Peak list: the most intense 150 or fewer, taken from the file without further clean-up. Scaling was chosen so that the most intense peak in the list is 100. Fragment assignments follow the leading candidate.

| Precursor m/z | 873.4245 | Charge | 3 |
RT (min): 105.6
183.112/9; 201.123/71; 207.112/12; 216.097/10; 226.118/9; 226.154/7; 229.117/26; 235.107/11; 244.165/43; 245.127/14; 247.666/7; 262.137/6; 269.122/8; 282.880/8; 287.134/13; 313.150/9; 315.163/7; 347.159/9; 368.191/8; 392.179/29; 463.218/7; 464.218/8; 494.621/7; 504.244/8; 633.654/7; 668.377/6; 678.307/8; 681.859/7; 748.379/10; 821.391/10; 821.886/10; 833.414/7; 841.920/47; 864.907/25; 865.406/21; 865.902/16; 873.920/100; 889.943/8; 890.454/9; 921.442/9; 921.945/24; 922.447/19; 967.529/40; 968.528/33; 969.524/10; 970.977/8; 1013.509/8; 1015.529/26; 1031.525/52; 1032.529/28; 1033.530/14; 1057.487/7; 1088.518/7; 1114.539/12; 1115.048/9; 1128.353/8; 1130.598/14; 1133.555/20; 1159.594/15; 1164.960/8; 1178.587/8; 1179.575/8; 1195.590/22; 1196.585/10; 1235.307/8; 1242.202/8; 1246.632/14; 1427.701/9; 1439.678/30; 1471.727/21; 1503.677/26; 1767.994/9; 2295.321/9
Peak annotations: 748.379 is y6; 1015.529 is y9 +PGI; 1178.587 is y10 +Y; 821.391 is y15^2; 864.907 is y16^2 +S; 921.442 is y17^2 +L; 970.977 is y18^2 +V; 1195.590 is y22^2; 229.117 is b2 +DL; 392.179 is b3 +Y; 463.218 is b4 +A; 678.307 is b6 +NT; 201.123 is a2; 216.097 is int. GGT; 269.122 is int. ANT-H2O; 287.134 is int. ANT; 315.163 is int. NTV; 821.886 is y15^2 M+1; 865.406 is y16^2 M+1; 865.902 is y16^2 M+2
Candidate sequences:
1. DLYANTVLSGGTTM[+15.9949]YPGIADRMQK (probable)
Calculated monoisotopic mass: 2617.2516 Da
Mass error: +0.0 ppm
Bonds covered: 10 of 23
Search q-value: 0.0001
Neutral mass: 2617.252 Da
Residues whose order the peaks leave open: D1-L2, N5-T6, G10-M14, P16-I18, A19-K24

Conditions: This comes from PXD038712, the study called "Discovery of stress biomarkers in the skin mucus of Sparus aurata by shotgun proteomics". Origin (species): Sparus aurata. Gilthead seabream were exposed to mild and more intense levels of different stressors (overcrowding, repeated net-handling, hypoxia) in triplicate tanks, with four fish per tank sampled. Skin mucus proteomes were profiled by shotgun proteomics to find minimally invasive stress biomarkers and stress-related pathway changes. Recorded for this sample: material: skin mucus; treatment: hypoxia. Enzyme used for proteolysis: trypsin. Which instrument? Q Exactive.